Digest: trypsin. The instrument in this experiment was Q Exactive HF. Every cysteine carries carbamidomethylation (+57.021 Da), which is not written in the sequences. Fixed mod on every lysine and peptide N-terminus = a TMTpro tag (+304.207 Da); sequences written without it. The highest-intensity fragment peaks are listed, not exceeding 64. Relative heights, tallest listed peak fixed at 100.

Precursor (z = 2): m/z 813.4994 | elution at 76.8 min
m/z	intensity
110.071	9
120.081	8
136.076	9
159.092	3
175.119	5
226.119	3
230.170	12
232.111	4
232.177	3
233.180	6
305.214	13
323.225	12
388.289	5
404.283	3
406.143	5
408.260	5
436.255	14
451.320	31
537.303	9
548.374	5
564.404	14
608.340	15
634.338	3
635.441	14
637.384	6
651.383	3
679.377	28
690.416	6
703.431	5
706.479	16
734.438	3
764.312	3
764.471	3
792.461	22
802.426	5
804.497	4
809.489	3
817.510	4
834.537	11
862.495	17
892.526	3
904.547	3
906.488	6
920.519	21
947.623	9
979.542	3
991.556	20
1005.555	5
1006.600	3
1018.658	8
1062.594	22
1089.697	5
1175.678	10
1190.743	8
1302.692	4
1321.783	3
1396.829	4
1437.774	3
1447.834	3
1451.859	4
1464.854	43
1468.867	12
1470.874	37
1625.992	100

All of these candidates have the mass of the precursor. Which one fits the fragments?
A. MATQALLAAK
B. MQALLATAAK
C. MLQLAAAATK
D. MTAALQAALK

D fits best. b and y ions matched: 8 for A, 4 for B, 4 for C and 18 for D.

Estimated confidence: 99%
Fragment matches: cleaved tag at 305.214, a1 at 408.260, b1 at 436.255, y1 at 451.320, b2 at 537.303, y2 at 564.404, b3 at 608.340, y3 at 635.441, a4 at 651.383, b4 at 679.377, y4 at 706.479, a5 at 764.471, b5 at 792.461, precursor-H2O++ at 804.497, y5-NH3 at 817.510, y5 at 834.537, a6 at 892.526, b6 at 920.519, y6 at 947.623, b7 at 991.556, y7 at 1018.658, b8 at 1062.594, y8 at 1089.697, b9 at 1175.678, y9 at 1190.743, precursor at 1625.992